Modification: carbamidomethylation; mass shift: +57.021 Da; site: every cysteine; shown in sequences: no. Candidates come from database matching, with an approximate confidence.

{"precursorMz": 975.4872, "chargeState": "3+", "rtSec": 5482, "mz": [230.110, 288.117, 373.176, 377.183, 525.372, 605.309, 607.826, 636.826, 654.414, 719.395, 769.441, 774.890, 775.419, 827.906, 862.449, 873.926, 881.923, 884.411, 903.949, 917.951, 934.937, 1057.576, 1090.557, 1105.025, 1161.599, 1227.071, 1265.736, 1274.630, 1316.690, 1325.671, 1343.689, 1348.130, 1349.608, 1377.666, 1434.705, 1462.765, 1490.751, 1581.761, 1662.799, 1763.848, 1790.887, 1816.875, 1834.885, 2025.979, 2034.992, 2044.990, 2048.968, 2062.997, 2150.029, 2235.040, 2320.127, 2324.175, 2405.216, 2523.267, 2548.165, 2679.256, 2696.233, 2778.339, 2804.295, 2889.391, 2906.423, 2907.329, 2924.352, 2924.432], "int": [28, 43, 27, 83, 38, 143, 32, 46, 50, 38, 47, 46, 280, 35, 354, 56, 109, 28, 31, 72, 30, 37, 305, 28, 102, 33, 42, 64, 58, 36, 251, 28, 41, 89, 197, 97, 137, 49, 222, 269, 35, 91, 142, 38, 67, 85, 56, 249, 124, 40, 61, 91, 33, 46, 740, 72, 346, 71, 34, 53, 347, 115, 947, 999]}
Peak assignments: 288.12 is internal TDA, 525.37 is b5, 605.31 is y5, 636.83 is b12++, 654.41 is b6, 769.44 is b7, 775.42 is y7, 862.45 is y8, 884.41 is y17++, 917.95 is b18++, 934.94 is y18++, 1090.56 is y10, 1161.60 is y11, 1325.67 is b13-H2O, 1343.69 is b13, 1377.67 is y13, 1434.71 is y14, 1462.77 is a14, 1490.75 is b14, 1581.76 is y15, 1662.80 is b16, 1763.85 is b17, 1816.88 is b18-H2O, 1834.89 is b18, 2034.99 is a20, 2044.99 is b20-H2O, 2063.00 is b20, 2150.03 is b21, 2320.13 is b23, 2679.26 is b26, 2778.34 is b27, 2924.43 is p
Putative peptide: LKGILEDMGVTDAFGDTADLSGLTEEVK (confidence 0.99)
Modifications: none; Formula: C126H206N30O47S; Monoisotopic mass: 2923.4372 Da; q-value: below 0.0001; Neutral mass: 2923.440 Da
Probable second peptide in the scan: TQFPESWLWEEIDLCDKCEIPTK, charge 3, m/z 975.46; its peaks: 377.18 is b3, 2048.97 is y16, 2235.04 is y17, 2548.17 is y20

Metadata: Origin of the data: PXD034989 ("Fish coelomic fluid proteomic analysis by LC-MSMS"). The proteins had been digested by trypsin. Acquired on timsTOF Pro.